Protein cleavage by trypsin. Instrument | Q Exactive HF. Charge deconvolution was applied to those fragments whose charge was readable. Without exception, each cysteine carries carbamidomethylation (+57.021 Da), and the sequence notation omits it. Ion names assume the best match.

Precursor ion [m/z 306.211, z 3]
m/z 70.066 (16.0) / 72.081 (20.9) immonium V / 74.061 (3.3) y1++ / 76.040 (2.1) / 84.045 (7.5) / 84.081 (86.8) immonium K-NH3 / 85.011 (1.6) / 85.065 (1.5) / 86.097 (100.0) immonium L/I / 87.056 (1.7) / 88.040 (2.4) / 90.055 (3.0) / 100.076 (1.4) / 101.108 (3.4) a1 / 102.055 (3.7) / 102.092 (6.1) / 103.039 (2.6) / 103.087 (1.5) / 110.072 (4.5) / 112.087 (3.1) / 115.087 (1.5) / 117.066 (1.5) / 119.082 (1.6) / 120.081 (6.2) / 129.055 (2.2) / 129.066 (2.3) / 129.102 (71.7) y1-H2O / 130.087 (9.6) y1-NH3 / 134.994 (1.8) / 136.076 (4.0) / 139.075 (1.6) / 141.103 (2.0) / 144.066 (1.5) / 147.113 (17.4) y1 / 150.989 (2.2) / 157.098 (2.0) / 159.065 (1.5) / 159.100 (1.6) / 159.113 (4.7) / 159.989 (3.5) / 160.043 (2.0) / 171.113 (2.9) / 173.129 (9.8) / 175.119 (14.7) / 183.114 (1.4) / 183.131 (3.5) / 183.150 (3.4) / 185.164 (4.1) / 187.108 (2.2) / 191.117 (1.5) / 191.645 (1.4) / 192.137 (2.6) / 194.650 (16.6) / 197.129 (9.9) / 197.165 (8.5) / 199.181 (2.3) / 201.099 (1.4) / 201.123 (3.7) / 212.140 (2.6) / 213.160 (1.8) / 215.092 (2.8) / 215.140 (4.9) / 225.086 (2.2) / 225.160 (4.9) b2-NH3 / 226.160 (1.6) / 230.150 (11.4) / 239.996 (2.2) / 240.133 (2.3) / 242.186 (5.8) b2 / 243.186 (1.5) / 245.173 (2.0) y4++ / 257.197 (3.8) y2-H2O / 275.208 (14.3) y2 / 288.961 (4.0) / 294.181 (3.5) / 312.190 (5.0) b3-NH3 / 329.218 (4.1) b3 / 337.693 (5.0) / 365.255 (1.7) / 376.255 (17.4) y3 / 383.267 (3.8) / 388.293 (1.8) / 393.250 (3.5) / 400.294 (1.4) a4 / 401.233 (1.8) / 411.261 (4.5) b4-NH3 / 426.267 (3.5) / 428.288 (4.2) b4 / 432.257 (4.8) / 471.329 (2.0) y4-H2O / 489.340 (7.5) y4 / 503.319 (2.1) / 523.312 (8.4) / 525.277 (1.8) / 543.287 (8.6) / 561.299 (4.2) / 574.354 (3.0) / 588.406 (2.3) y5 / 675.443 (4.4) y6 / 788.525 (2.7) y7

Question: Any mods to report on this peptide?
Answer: The answer is no.

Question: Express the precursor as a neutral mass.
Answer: 915.611 Da, the result of (m/z minus 1.00728) times 3.

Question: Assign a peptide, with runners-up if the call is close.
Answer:
#1 KLSVLTKK 0.99